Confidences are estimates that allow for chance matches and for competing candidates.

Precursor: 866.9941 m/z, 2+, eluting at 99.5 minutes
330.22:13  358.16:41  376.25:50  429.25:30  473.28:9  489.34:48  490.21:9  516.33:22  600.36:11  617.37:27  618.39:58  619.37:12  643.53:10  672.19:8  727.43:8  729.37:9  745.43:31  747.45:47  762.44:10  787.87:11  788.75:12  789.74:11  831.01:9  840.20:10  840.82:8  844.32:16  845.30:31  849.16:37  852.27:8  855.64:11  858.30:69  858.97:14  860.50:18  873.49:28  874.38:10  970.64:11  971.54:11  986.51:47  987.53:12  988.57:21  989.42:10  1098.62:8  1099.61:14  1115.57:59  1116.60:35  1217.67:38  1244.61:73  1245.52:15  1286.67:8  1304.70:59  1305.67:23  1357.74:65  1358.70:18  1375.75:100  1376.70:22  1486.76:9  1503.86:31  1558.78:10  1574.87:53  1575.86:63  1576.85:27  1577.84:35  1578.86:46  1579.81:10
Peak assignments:
y1 +K(tmt)	376.25
y2 +L	489.34
y3 +E	618.39
y4 +E	747.45
y5 +I	860.50
y6 +Q	988.57
y7 +Q	1116.60
y8 +T	1217.67
y9 +S	1304.70
y10 +A	1375.75
b1 +(tmt)-Q	358.16
b2 +A	429.25
b3 +S	516.33
b4 +T	617.37
b5 +Q	745.43
b6 +Q	873.49
b7 +I	986.51
b8 +E	1115.57
b9 +E	1244.61
b10 +L	1357.74
y4-H2O	729.37
y6-H2O	970.64
y7-NH3	1099.61
y9-H2O	1286.67
b5-H2O	727.43
a1	330.22
b4-NH3 or y3-H2O	600.36
y7-H2O or b8-NH3	1098.62
precursor-H2O^2+	858.30
precursor-NH3^2+	858.97
y2 isotope	490.21
y3 isotope	619.37
b6 isotope	874.38
b7 isotope	987.53
y6 isotope	989.42
b9 isotope	1245.52
y9 isotope	1305.67
y10 isotope	1376.70
Shortlist: {"(tmt)-QASTQQIEELK(tmt)": 0.99}
Modifications: a TMT 6/10/11-plex tag on the N-terminus and a TMT 6/10/11-plex tag on K11
Molecular formula: C69[13C]8H131N17[15N]2O25
Theoretical neutral mass: 1731.9773 Da
Mass error: -2.1 ppm
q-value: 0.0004
From protein: Myosin-8 (Myh8, P13542)
Organism: Mus musculus

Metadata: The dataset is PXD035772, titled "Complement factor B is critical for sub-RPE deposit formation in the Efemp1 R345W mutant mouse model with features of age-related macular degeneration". The sample comes from Mus musculus. The sample was digested using trypsin. The measurements used Orbitrap Fusion Lumos as the mass spectrometer and CID for fragmentation. Fragment tolerance: 0.5 m/z.